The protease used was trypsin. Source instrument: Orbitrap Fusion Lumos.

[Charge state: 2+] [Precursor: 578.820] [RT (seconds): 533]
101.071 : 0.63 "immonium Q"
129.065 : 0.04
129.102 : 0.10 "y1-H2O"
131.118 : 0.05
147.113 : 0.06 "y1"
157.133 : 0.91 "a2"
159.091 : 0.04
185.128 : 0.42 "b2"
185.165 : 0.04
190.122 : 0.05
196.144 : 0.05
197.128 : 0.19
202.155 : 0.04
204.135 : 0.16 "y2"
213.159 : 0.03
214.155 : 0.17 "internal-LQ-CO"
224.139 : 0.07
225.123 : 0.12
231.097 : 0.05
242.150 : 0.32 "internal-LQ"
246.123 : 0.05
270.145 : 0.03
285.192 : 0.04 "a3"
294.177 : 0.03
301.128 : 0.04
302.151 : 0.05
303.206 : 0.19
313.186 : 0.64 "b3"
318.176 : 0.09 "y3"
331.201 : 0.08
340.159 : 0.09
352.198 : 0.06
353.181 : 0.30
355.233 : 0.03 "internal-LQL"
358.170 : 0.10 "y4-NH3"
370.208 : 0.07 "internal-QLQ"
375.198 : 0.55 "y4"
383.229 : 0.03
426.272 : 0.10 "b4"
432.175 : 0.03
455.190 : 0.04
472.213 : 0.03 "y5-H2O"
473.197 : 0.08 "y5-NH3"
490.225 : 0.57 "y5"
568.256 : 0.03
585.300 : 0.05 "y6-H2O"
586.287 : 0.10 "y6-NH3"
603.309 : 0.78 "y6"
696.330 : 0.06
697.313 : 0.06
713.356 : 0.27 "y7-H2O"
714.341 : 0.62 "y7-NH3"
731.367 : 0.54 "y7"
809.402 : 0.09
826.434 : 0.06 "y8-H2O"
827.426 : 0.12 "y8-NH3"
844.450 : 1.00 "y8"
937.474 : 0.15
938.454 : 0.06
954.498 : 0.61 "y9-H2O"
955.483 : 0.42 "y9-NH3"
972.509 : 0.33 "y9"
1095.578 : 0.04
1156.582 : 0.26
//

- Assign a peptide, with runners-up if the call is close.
  ALQLQLDGNGK [99%]

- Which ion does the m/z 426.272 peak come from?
  Identity of m/z 426.272: b4 - the first 4 residues (ALQL), charge 1+.